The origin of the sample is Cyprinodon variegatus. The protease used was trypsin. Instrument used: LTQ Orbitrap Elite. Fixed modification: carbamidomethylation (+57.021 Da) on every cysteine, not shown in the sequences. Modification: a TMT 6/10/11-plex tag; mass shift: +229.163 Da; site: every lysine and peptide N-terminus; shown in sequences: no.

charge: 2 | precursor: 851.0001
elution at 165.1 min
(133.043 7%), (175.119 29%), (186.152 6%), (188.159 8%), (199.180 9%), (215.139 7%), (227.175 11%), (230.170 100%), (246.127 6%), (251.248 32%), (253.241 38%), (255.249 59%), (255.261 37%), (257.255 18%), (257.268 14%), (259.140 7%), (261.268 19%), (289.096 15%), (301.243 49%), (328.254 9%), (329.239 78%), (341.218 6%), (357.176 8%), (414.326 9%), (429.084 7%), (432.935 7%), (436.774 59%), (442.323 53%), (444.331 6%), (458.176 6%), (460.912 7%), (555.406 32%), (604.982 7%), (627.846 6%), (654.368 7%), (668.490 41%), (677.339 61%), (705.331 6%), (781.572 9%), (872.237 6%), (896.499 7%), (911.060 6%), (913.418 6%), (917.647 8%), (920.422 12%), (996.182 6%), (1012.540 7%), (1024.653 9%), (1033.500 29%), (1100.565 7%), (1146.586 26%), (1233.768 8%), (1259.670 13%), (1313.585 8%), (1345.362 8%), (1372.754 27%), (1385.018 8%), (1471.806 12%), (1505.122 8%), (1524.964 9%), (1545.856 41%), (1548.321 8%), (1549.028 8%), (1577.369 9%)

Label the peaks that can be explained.
175.119 y1 +R, 677.339 y6, 920.422 y9 +GAD, 1033.500 y10 +L, 1146.586 y11 +L, 1259.670 y12 +L, 1372.754 y13 +L, 329.239 b1 +V, 442.323 b2 +L, 555.406 b3 +L, 668.490 b4 +L, 781.572 b5 +L, 1024.653 b8 +GAD, 259.140 y2-NH3, 301.243 a1, 414.326 a2, 199.180 internal LL-CO, 215.139 internal IT, 227.175 internal LL, 289.096 internal AGC, 357.176 internal LGAD, 133.043 immonium C(cam), 230.170 cleaved tag

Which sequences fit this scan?
VLLLLGADAGCITR (prob. 0.99)

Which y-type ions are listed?
y1, y6, y9, y10, y11, y12 and y13.

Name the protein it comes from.
NADH-ubiquinone oxidoreductase 75 kDa subunit, mitochondrial (A0A3Q2FNI3), residues 548 to 561.